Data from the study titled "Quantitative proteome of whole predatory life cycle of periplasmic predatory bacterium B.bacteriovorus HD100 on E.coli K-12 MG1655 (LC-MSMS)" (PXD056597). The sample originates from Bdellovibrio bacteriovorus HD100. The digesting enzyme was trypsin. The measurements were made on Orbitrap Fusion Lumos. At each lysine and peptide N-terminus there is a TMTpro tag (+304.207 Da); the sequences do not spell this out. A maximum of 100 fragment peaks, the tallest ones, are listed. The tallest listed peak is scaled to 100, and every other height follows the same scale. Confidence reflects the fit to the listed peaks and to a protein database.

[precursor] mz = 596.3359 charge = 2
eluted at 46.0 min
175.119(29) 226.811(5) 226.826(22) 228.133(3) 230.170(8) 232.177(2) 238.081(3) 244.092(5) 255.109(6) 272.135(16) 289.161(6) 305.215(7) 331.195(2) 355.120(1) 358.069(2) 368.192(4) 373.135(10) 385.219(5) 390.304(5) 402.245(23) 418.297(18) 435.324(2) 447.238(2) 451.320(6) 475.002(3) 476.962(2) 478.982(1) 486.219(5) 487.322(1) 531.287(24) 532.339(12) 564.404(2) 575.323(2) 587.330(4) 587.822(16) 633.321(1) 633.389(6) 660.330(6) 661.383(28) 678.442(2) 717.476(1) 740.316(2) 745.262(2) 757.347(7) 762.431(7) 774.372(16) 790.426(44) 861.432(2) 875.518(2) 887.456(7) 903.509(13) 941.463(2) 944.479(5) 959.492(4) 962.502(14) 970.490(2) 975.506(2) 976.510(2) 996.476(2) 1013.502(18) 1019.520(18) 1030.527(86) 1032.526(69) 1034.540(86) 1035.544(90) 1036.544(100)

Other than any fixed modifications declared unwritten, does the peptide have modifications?
No.

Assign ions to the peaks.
{"y1": 175.119, "y2": 289.161, "y3": 402.245, "y4": 531.287, "y5": 660.330, "y6": 774.372, "b1": 418.297, "b2": 532.339, "b3": 661.383, "b4": 790.426, "b5": 903.509, "y2-NH3": 272.135, "y3-NH3": 385.219, "y6-NH3": 757.347, "a1": 390.304, "a3": 633.389, "a4": 762.431, "a5": 875.518, "prec-H2O++": 587.330, "prec-NH3++": 587.822, "int NEE": 373.135, "int NEEL": 486.219, "cleaved tag": 305.215}

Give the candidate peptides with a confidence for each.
{"LNEELNR": "highly likely"}

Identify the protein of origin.
ATP synthase subunit delta (atpH, Q6MGM4), residues 173 to 179.

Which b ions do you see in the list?
b1, b2, b3, b4 and b5.

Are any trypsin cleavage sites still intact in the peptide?
No missed sites.

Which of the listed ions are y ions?
y1, y2, y3, y4, y5 and y6.